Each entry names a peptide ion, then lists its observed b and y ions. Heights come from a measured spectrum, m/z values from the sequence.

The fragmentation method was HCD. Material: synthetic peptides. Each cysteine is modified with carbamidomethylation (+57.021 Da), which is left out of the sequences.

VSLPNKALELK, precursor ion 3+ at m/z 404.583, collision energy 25
{147.113, 8} (y1), {187.108, 13} (b2), {260.197, 19} (y2), {389.239, 2} (y3), {408.253, 3} (y7++), {456.779, 100} (y8++), {502.324, 4} (y4), {513.321, 22} (y9++),
{556.837, 35} (y10++), {573.361, 8} (y5), {701.456, 5} (y6), {815.499, 5} (y7), {912.551, 14} (y8)

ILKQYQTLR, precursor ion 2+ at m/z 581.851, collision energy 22
{175.119, 5} (y1), {227.175, 12} (b2), {288.203, 2} (y2), {355.270, 7} (b3), {389.251, 4} (y3), {468.767, 100} (y7++), {483.329, 12} (b4), {517.309, 7} (y4),
{525.309, 29} (y8++), {646.392, 3} (b5), {680.373, 19} (y5), {774.451, 2} (b6), {808.431, 41} (y6), {875.499, 2} (b7), {936.526, 26} (y7), {988.583, 2} (b8),
{1049.610, 2} (y8)

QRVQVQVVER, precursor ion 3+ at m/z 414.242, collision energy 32
{175.119, 86} (y1), {202.119, 3} (y3++), {256.651, 13} (b4++), {285.167, 11} (b2), {304.162, 19} (y2), {306.185, 4} (b5++), {384.235, 31} (b3), {403.230, 71} (y3),
{502.298, 100} (y4), {512.294, 89} (b4), {611.362, 43} (b5), {630.357, 47} (y5), {739.421, 17} (b6)

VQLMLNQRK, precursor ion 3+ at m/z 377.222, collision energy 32
{147.113, 26} (y1), {228.134, 30} (b2), {273.161, 9} (y4++), {303.214, 10} (y2), {329.703, 26} (y5++), {341.218, 9} (b3), {395.224, 30} (y6++), {431.272, 21} (y3),
{451.766, 15} (y7++), {472.259, 1} (b4), {545.315, 91} (y4), {658.399, 100} (y5), {699.386, 5} (b6), {789.440, 64} (y6), {902.524, 4} (y7)

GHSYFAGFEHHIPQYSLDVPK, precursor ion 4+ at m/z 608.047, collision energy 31
{147.113, 8} (y1), {195.088, 48} (b2), {244.166, 100} (y2), {282.120, 14} (b3), {286.176, 1} (y5++), {343.234, 17} (y3), {411.224, 1} (y7++), {445.183, 9} (b4),
{458.261, 13} (y4), {494.230, 3} (b13+++), {523.779, 28} (y9++), {536.916, 13} (b14+++), {567.244, 3} (b10++), {571.345, 20} (y5), {591.271, 3} (b15+++), {592.251, 17} (b5),
{635.773, 53} (b11++), {658.377, 40} (y6), {663.289, 8} (b6), {692.315, 51} (b12++), {696.318, 3} (b18+++), {717.380, 4} (y12++), {720.310, 15} (b7), {740.841, 5} (b13++),
{804.871, 18} (b14++), {821.440, 36} (y7), {867.378, 4} (b8), {883.947, 7} (y15++), {919.465, 4} (y16++), {949.499, 4} (y8), {992.999, 1} (y17++), {996.421, 3} (b9),
{1046.552, 15} (y9), {1133.480, 11} (b10), {1159.636, 3} (y10), {1270.539, 3} (b11), {1383.623, 3} (b12)

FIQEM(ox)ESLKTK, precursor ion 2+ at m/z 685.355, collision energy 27
{147.113, 15} (y1), {248.160, 44} (y2), {261.160, 53} (b2), {376.255, 27} (y3), {389.218, 32} (b3), {489.340, 11} (y4), {491.250, 3} (y8++), {518.261, 14} (b4),
{555.279, 100} (y9++), {576.372, 23} (y5), {611.821, 40} (y10++), {665.296, 6} (b5), {705.414, 20} (y6), {794.339, 7} (b6), {852.450, 33} (y7), {881.371, 4} (b7),
{981.492, 65} (y8), {994.455, 8} (b8), {1109.551, 92} (y9), {1122.550, 4} (b9), {1222.635, 3} (y10), {1223.598, 8} (b10)

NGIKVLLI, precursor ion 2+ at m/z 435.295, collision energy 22
{132.102, 100} (y1), {172.072, 13} (b2), {245.186, 36} (y2), {285.156, 16} (b3), {369.747, 6} (b7++), {512.319, 10} (b5), {585.433, 24} (y5), {625.403, 100} (b6),
{698.517, 5} (y6), {738.487, 99} (b7), {755.539, 8} (y7)

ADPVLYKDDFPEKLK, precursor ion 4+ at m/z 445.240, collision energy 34
{147.113, 31} (y1), {187.071, 59} (b2), {260.197, 28} (y2), {307.697, 29} (y5++), {381.231, 7} (y6++), {388.292, 24} (y3), {496.258, 6} (y8++), {517.334, 21} (y4),
{531.296, 3} (y13+++), {560.306, 29} (y9++), {614.387, 100} (y5), {641.838, 35} (y10++), {698.380, 28} (y11++), {747.914, 15} (y12++), {761.456, 28} (y6), {876.483, 13} (y7),
{991.509, 43} (y8), {1119.604, 16} (y9), {1282.668, 7} (y10)

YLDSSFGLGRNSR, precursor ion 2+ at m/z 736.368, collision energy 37
{175.119, 20} (y1), {262.151, 5} (y2), {277.155, 15} (b2), {376.194, 7} (y3), {380.215, 5} (y7++), {392.182, 11} (b3), {453.749, 7} (y8++), {479.214, 2} (b4),
{497.265, 7} (y9++), {540.781, 100} (y10++), {589.316, 3} (y5), {598.294, 9} (y11++), {654.836, 7} (y12++), {759.422, 5} (y7), {906.490, 5} (y8), {993.522, 2} (y9),
{1080.554, 3} (y10), {1096.542, 2} (b10), {1195.581, 3} (y11)

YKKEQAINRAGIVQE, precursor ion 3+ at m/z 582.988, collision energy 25
{148.060, 37} (y1), {276.119, 26} (y2), {292.166, 4} (b2), {374.703, 2} (b6++), {375.187, 6} (y3), {431.245, 7} (b7++), {549.303, 1} (b4), {566.317, 4} (b9++),
{601.836, 3} (b10++), {630.346, 7} (b11++), {686.888, 59} (b12++), {728.399, 4} (y13++), {736.423, 100} (b13++), {748.399, 1} (b6), {792.447, 2} (y14++), {800.452, 41} (b14++),
{886.474, 2} (y8)

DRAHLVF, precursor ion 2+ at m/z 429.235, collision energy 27
{166.086, 15} (y1), {240.619, 13} (b4++), {265.155, 18} (y2), {297.161, 100} (b5++), {346.696, 45} (b6++), {371.722, 1} (y6++), {480.231, 75} (b4), {593.315, 62} (b5),
{692.384, 9} (b6)

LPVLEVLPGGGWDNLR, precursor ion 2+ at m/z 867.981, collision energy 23
{211.144, 4} (b2), {310.213, 10} (b3), {402.246, 2} (y3), {423.297, 6} (b4), {552.339, 12} (b5), {651.408, 39} (b6), {764.492, 41} (b7), {811.438, 6} (y15++),
{817.395, 2} (y7), {861.544, 2} (b8), {874.417, 3} (y8), {918.566, 1} (b9), {971.469, 100} (y9), {1084.553, 24} (y10), {1183.622, 14} (y11), {1312.664, 10} (y12),
{1425.749, 6} (y13), {1524.817, 2} (y14)

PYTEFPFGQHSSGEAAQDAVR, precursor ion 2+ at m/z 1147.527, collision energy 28
{175.119, 21} (y1), {261.123, 14} (b2), {345.224, 45} (y3), {362.171, 7} (b3), {460.251, 6} (y4), {491.214, 30} (b4), {588.310, 7} (y5), {638.282, 52} (b5),
{659.347, 12} (y6), {730.384, 16} (y7), {735.335, 6} (b6), {828.890, 100} (y16++), {882.403, 7} (b7), {902.424, 61} (y17++), {916.448, 14} (y9), {966.945, 28} (y18++),
{1003.480, 21} (y10), {1017.469, 47} (y19++), {1067.483, 18} (b9), {1090.512, 36} (y11), {1099.001, 17} (y20++), {1204.542, 20} (b10), {1227.571, 39} (y12), {1291.574, 5} (b11),
{1355.630, 5} (y13), {1378.606, 5} (b12), {1412.651, 16} (y14), {1656.772, 62} (y16)

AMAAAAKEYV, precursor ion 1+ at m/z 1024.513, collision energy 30
{203.085, 16} (b2), {274.122, 44} (b3), {345.159, 65} (b4), {416.196, 92} (b5), {487.233, 56} (b6), {538.287, 45} (y4), {609.324, 33} (y5), {615.328, 17} (b7),
{744.371, 100} (b8), {907.434, 31} (b9)